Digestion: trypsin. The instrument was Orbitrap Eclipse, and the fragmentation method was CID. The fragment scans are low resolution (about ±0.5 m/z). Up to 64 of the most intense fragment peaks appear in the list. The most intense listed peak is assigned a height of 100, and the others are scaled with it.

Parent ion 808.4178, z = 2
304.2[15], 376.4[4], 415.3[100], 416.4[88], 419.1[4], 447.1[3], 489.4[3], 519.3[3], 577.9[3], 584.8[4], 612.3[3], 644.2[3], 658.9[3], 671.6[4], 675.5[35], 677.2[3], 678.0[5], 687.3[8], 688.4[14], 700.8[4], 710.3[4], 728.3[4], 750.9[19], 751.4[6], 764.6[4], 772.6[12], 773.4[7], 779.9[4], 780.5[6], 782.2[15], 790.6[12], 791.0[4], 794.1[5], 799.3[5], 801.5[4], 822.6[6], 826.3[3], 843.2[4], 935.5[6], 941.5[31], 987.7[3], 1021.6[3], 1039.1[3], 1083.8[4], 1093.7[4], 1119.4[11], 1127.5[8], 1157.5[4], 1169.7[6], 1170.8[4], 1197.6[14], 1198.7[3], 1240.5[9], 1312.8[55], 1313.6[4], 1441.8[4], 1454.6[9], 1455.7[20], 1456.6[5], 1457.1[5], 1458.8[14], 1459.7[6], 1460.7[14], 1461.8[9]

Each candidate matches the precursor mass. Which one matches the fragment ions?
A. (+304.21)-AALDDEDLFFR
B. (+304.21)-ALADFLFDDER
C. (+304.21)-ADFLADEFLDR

Choice B, (+304.21)-ALADFLFDDER.

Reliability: 99%
Peak labels:
304.2: y(2)+
419.1: y(3)+
489.4: b(2)+
675.5: b(4)+
822.6: b(5)+
935.5: b(6)+
941.5: y(7)+
1127.5: y(9)+
1169.7: a(8)+
1197.6: b(8)+
1198.7: b(8)+ isotope
1240.5: y(10)+
1312.8: b(9)+
1313.6: b(9)+ isotope
1441.8: b(10)+